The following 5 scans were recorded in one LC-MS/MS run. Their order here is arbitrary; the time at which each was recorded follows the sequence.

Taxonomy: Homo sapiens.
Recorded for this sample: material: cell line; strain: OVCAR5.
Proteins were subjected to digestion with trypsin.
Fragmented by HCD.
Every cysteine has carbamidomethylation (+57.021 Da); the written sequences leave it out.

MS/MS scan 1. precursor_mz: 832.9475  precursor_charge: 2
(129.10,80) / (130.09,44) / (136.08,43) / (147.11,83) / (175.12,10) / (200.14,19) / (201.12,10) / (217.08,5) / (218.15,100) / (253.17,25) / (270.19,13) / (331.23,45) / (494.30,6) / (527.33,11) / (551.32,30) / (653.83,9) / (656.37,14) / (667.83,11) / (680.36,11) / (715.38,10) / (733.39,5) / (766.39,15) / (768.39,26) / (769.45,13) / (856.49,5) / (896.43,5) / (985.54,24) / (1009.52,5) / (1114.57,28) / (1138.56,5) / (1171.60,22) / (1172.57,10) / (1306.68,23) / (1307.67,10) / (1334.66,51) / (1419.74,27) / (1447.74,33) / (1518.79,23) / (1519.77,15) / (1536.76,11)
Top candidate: LRKEELSEEGYLAK
Estimated probability: 99%
Competing matches: none close
Peak annotations: 129.10 is y1-H2O; 130.09 is y1-NH3; 136.08 is immonium Y; 147.11 is y1; 200.14 is y2-H2O; 201.12 is y2-NH3; 217.08 is internal-SE; 218.15 is y2; 253.17 is b2-NH3; 270.19 is b2; 331.23 is y3; 494.30 is y4; 527.33 is b4; 551.32 is y5; 656.37 is b5; 667.83 is b11 2+; 680.36 is y6; 715.38 is b12-H2O 2+; 769.45 is b6; 856.49 is b7; 896.43 is y8; 985.54 is b8; 1009.52 is y9; 1114.57 is b9; 1138.56 is y10; 1171.60 is b10; 1334.66 is b11; 1419.74 is a12; 1447.74 is b12; 1518.79 is b13
tR = 52.3 min

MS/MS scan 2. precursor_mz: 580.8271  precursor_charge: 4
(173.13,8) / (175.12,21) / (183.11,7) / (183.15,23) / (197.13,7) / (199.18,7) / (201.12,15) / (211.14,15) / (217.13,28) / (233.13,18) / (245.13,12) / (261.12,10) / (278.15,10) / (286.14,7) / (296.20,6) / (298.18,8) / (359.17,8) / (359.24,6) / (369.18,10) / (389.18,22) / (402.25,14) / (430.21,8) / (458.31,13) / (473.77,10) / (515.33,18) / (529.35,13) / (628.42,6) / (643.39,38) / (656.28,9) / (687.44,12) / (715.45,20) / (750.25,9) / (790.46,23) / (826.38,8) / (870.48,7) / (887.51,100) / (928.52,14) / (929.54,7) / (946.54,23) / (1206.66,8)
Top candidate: PLSPLHSLTPYQVPFNAVALR
Estimated probability: 99%
Competing matches: none close
Peak annotations: 173.13 is internal-LS-CO; 175.12 is y1; 183.11 is internal-LS-H2O; 183.15 is a2; 197.13 is internal-VP; 201.12 is internal-LS; 211.14 is b2; 217.13 is internal-PF-CO; 233.13 is internal-PY-CO; 245.13 is internal-PF; 261.12 is internal-PY; 298.18 is b3; 359.17 is internal-PFN; 359.24 is y3; 389.18 is internal-PYQ; 430.21 is internal-PFNA; 458.31 is y4; 473.77 is b9 2+; 529.35 is y5; 643.39 is y6; 790.46 is y7; 870.48 is y8-NH3; 887.51 is y8; 928.52 is b9-H2O; 946.54 is b9; 1206.66 is b11
tR = 206.3 min

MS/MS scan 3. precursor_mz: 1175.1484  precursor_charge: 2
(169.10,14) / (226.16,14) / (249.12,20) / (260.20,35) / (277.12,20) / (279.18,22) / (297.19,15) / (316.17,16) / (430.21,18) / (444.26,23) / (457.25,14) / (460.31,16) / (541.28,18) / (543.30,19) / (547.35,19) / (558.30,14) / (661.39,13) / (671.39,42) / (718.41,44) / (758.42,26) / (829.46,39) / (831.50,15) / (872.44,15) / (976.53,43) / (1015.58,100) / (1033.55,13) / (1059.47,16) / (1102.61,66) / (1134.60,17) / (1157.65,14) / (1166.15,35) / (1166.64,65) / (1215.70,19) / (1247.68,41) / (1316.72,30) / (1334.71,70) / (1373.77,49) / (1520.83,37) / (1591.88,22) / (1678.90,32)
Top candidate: KPAFNLSAFGTLSPSLGNSSILK
Estimated probability: 99%
Competing matches: none close
Peak annotations: 169.10 is internal-PA; 226.16 is b2; 260.20 is y2; 279.18 is b3-H2O; 297.19 is b3; 316.17 is internal-PAF; 430.21 is internal-PAFN; 444.26 is b4; 460.31 is y4; 541.28 is b5-NH3; 543.30 is y11-NH3 2+; 547.35 is y5; 558.30 is b5; 661.39 is y6; 671.39 is b6; 718.41 is y7; 758.42 is b7; 829.46 is b8; 976.53 is b9; 1015.58 is y10; 1033.55 is b10; 1102.61 is y11; 1134.60 is b11; 1166.15 is p-H2O 2+; 1166.64 is p-NH3 2+; 1215.70 is y12; 1247.68 is b12; 1334.71 is b13; 1373.77 is y14; 1520.83 is y15; 1591.88 is y16; 1678.90 is y17
tR = 206.9 min

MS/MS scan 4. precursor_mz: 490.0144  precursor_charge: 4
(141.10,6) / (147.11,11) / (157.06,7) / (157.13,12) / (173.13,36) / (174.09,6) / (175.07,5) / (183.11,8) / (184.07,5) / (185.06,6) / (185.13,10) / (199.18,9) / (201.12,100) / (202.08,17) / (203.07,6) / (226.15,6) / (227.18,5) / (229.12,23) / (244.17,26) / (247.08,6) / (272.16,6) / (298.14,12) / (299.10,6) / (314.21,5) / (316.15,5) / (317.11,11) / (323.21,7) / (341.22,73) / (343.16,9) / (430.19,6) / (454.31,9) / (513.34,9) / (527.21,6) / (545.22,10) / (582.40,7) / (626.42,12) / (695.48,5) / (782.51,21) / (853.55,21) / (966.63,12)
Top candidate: DLNSDMDSILASLKLPPK
Estimated probability: 99%
Competing matches: none close
Peak annotations: 147.11 is y1; 157.13 is internal-LA-CO; 174.09 is internal-NS-CO; 175.07 is internal-SD-CO; 184.07 is internal-NS-H2O; 185.06 is internal-SD-H2O; 185.13 is internal-LA; 199.18 is internal-IL-CO; 201.12 is a2; 202.08 is internal-NS; 203.07 is internal-SD; 226.15 is y2-H2O; 227.18 is internal-IL; 229.12 is b2; 244.17 is y2; 247.08 is internal-DM; 272.16 is internal-LAS; 298.14 is internal-DSI-H2O; 299.10 is internal-NSD-H2O; 314.21 is internal-SIL; 316.15 is internal-DSI; 317.11 is internal-NSD; 323.21 is y3-H2O; 341.22 is y3; 343.16 is b3; 430.19 is b4; 454.31 is y4; 527.21 is b5-H2O; 545.22 is b5; 582.40 is y5; 695.48 is y6; 782.51 is y7; 853.55 is y8; 966.63 is y9
tR = 230.7 min

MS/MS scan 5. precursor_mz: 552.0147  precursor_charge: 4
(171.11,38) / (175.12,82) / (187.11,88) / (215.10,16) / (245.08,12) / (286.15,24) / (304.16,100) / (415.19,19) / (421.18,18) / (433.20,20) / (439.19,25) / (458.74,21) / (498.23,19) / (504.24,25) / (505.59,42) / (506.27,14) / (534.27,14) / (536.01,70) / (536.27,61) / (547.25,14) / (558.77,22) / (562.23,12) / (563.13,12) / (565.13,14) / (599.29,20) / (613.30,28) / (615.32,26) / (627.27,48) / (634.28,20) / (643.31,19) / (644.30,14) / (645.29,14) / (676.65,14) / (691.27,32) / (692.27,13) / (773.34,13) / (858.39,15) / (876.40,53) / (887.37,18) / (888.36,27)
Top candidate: RM(ox)EEEERLAEQQRAEER
Estimated probability: 99%
Competing matches: none close
Peak annotations: 175.12 is y1; 286.15 is y2-H2O; 304.16 is y2; 415.19 is y3-H2O; 433.20 is y3; 458.74 is y7 2+; 498.23 is b4-CH4SO; 504.24 is y4; 505.59 is y12 3+; 536.01 is p-CH4SO 4+; 536.27 is p-CH4SO 4+ M+1; 558.77 is y9 2+; 562.23 is b4; 615.32 is y10 2+; 627.27 is b5-CH4SO; 643.31 is y5-NH3; 645.29 is b10 2+; 691.27 is b5
tR = 27.1 min